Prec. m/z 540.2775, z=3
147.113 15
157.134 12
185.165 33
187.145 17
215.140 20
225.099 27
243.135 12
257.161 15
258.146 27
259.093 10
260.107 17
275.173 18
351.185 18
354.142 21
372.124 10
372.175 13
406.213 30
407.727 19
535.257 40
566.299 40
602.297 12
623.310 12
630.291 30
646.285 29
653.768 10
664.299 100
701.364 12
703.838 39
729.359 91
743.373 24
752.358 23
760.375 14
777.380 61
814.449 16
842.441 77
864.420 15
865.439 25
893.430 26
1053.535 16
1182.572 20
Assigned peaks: 147.113 is y1; 185.165 is a2; 215.140 is int. IE-CO; 225.099 is int. SH; 243.135 is int. IE; 257.161 is y2-H2O; 258.146 is y2-NH3; 259.093 is int. EE; 260.107 is int. MQ; 275.173 is y2; 354.142 is int. SHE; 372.175 is int. IEE; 406.213 is y3; 535.257 is y4; 566.299 is b5; 646.285 is y5-H2O; 664.299 is y5; 701.364 is a6; 703.838 is y11(2+); 729.359 is b6; 760.375 is y12(2+); 777.380 is y6; 814.449 is a7; 842.441 is b7; 1053.535 is y8; 1182.572 is y9
Peptide matches: {"VLSHEYLIEEMQK": "very strong"}
Mass error: +2.1 ppm | Explained intensity: 76% | Backbone bonds with an ion: 11 of 12 | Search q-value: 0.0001 | Observed mass: 1617.811 Da

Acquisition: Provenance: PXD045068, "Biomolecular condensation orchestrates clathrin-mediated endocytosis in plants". This sample is of Arabidopsis thaliana origin. Digest: trypsin. The instrument was Q Exactive.